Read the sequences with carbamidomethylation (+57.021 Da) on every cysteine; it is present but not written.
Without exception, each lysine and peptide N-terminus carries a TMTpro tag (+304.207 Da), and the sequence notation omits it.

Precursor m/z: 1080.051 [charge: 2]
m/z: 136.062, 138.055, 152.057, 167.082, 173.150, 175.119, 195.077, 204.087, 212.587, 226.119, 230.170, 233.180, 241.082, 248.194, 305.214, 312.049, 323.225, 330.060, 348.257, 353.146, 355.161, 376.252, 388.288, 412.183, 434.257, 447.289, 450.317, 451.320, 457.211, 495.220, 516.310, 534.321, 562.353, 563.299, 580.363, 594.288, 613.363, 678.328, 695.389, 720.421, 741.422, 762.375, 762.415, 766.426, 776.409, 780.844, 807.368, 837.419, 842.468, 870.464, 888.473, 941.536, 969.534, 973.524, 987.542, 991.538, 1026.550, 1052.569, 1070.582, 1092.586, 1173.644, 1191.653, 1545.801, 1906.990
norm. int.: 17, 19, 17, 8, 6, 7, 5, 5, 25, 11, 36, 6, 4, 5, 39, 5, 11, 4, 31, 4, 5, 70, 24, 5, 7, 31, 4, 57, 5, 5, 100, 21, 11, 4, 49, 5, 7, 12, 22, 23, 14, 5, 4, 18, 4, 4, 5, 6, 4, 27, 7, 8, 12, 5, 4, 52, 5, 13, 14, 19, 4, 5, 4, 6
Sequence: AAS(+79.97)PQEVTPQADEK
ID confidence: almost certain, 99%
Modified residues: phosphorylation on S3; Elemental formula: C77[13C]14H150N19[15N]4O34P; Share of listed intensity explained: 62%; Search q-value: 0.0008; From protein: Histone-lysine N-methyltransferase, H3 lysine-36 specific (Nsd1, O88491); Location: 2367-2380
Peaks accounted for:
internal PQ	226.119
tag ion	305.214
a1	348.257
internal PQE	355.161
b1	376.252
internal PQAD	412.183
b2	447.289
y1	451.320
b3-H3PO4	516.310
y2-H2O	562.353
y2	580.363
b4-H3PO4	613.363
y3	695.389
b5-H3PO4	741.422
y4	766.426
b6-H3PO4	870.464
b7-H3PO4	969.534
y6-H2O	973.524
y6	991.538
b8-H3PO4	1070.582
y7	1092.586
y8-H2O	1173.644
y8	1191.653
y11	1545.801

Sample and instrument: The sample was obtained from Mus musculus. Recorded for this sample: run type: fraction series; material: leukemia cells from xenograft; health: CRLF2-rearranged Ph-like B-cell acute lymphoblastic leukemia; treatment: ruxolitinib in vivo; extract: TiO2 phosphopeptide enrichment; mixed channels: ruxolitinib 0, 3, 7, 28, 56 days in two xenograft models; fraction: 20. Protease: trypsin. Instrument: Q Exactive HF (fragmentation by HCD).